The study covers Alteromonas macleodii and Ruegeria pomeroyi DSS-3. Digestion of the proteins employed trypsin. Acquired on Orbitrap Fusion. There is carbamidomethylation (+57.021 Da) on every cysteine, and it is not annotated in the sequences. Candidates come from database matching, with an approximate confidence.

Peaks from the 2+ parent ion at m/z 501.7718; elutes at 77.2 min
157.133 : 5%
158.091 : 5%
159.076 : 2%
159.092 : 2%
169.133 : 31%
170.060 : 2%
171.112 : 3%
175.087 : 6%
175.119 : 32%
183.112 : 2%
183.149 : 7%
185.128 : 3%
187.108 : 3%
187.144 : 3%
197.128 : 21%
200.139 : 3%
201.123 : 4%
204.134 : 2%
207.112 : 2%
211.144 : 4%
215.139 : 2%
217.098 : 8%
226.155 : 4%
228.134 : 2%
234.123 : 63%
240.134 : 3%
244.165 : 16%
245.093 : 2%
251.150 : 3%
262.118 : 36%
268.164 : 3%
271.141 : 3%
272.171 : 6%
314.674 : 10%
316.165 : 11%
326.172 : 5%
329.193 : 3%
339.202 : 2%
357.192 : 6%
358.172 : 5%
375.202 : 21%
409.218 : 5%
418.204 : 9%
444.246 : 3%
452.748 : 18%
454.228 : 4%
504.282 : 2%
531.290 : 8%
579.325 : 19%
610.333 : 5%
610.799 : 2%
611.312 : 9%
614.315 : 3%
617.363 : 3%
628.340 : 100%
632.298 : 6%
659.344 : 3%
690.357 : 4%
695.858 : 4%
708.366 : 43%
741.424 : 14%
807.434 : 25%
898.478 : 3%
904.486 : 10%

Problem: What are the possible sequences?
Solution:
1. NFIPLGADR - confident, 99%

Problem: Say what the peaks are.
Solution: 628.340 = y6, 234.123 = a2, 262.118 = b2, 175.119 = y1, 375.202 = b3, 741.424 = y7, 314.674 = y6++, 418.204 = y4, 611.312 = y6-NH3, 531.290 = y5, 183.149 = internal IP-CO, 357.192 = b3-H2O, 158.091 = y1-NH3, 358.172 = b3-NH3, 610.333 = y6-H2O, 211.144 = internal IP, 454.228 = internal PLGAD, 268.164 = internal PLG, 171.112 = internal LG, 245.093 = b2-NH3, 339.202 = internal PLGA
Likely co-fragmented peptide: VPVEGISFR (2+, m/z 502.28): 197.128 = b2, 409.218 = y3, 579.325 = y5, 708.366 = y6, 807.434 = y7, 904.486 = y8